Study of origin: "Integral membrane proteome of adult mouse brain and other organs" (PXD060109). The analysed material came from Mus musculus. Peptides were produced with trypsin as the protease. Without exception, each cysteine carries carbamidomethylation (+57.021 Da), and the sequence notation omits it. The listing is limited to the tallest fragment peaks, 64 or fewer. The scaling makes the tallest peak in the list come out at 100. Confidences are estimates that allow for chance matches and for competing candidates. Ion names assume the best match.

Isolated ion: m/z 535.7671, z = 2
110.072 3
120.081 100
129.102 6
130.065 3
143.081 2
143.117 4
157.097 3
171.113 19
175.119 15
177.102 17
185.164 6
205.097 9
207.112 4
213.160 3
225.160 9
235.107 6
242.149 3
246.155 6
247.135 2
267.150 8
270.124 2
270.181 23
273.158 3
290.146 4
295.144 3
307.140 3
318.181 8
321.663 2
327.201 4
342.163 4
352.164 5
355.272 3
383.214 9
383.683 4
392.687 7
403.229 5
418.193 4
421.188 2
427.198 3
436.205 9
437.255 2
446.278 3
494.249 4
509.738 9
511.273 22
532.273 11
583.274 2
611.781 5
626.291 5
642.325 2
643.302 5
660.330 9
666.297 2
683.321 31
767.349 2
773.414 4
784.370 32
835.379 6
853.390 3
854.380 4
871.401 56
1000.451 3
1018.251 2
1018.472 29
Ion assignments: [(175.119, "y1"), (290.146, "y2"), (403.229, "y3"), (532.273, "y4"), (660.330, "y5"), (773.414, "y6"), (642.325, "y5-H2O"), (643.302, "y5-NH3"), (321.663, "y5-H2O^2"), (270.124, "a2")]
Call: (-17.03)-QWLQEIDR
Certainty: fairly high
Modified residues: cyclisation to pyroglutamate on the N-terminus; Formula: C48H71N13O15; Error: +0.4 ppm; Explained intensity: 10%; Observed mass: 1069.520 Da